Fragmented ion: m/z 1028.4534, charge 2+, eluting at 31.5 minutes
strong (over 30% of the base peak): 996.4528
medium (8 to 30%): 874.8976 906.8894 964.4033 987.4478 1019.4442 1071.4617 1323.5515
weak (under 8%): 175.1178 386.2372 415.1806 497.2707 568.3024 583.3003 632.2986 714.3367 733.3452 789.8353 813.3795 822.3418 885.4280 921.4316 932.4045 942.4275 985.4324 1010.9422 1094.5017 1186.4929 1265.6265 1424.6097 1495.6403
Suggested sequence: KDGLM[Oxidation]ATHDEETENFFR (high, 99%)
PTMs: oxidation on M5; Molecular formula: C87H130N24O32S; Calculated monoisotopic mass: 2054.9004 Da; Precursor error: -3.9 ppm; Matched intensity: 86%; Bonds covered: 11 of 16; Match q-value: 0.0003
Marked peaks: parent-CH4SO++ = 996.45; parent-H2O++ = 1019.44; y15++ = 906.89; y10 = 1323.55; y16++ = 964.40; y8 = 1071.46; y12 = 1495.64; y9 = 1186.49; y11 = 1424.61; b16-H2O++ = 932.40; y4 = 583.30; y6 = 813.38; b5-CH4SO = 497.27; b9 = 985.43; b7 = 733.35; y1 = 175.12; y7 = 942.43; b9-CH4SO = 921.43; b6-CH4SO = 568.30; b6 = 632.30

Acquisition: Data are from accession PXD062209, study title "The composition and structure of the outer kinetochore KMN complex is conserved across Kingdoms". Biological source: Arabidopsis thaliana. Conditions of this sample: material: cell suspension culture; extract: GSrhino affinity purification, on-bead digest. Digested with trypsin. The peptides were measured on Q Exactive.